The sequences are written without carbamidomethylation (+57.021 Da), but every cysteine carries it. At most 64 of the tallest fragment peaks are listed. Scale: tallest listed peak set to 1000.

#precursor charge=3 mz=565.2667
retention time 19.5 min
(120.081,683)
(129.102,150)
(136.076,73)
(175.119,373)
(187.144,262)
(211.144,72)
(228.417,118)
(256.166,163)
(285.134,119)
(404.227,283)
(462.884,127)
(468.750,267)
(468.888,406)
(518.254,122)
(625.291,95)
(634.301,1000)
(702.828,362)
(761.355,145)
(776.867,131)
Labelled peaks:
175.119  y1
404.227  y6(2+)
468.750  y7(2+)
634.301  y10(2+)
702.828  y11(2+)
468.888  y11(3+)
625.291  y10-18(2+)
285.134  int. FH
120.081  immonium F
136.076  immonium Y
Call: AAFHSEDEYRLAER - high, 90%
Theoretical neutral mass: 1692.7856 Da | Precursor error: -4.3 ppm | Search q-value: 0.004 | From protein: Dihydroorotase (CCNA_00392, A0A0H3C5S1) | Neutral mass: 1692.778 Da | Order not shown by the fragments: A1-F3, S5-D7, Y9-E13

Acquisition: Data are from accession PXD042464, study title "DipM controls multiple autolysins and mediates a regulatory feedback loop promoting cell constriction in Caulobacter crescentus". Material from Caulobacter vibrioides was analysed. Sample conditions: strain: NA1000 derivative; material: cells; extract: anti-FLAG co-immunoprecipitation after formaldehyde crosslinking. Enzymatic digestion was performed using trypsin. Acquired on Q Exactive Plus with HCD.